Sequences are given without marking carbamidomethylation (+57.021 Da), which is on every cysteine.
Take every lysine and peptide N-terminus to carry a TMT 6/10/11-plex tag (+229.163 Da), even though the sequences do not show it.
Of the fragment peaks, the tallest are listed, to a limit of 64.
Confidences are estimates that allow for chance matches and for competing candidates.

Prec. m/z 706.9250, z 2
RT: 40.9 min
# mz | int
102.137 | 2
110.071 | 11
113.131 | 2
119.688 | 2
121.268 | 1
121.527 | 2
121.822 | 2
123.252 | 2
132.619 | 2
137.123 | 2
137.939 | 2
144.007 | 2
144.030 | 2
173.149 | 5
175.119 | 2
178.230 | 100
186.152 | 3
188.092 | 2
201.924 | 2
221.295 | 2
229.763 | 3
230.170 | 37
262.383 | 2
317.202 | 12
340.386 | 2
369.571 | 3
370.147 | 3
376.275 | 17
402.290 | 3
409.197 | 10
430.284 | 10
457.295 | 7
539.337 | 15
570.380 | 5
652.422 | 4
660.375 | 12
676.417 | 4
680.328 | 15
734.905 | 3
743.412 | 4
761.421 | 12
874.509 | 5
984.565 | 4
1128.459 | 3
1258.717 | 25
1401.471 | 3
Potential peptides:
  SLTETIYK 99%
Calculated monoisotopic mass: 1411.8328 Da
Explained peaks: intact tag (230.170), y1 (376.275), y2 (539.337), b5 (761.421), b1 (317.202), b4 (660.375), b2 (430.284), b6 (874.509), b5-H2O (743.412), y3 (652.422), a2 (402.290)

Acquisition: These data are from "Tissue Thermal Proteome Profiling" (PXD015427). The origin of the sample is Rattus norvegicus. Digested with trypsin. Measured on Q Exactive (HCD).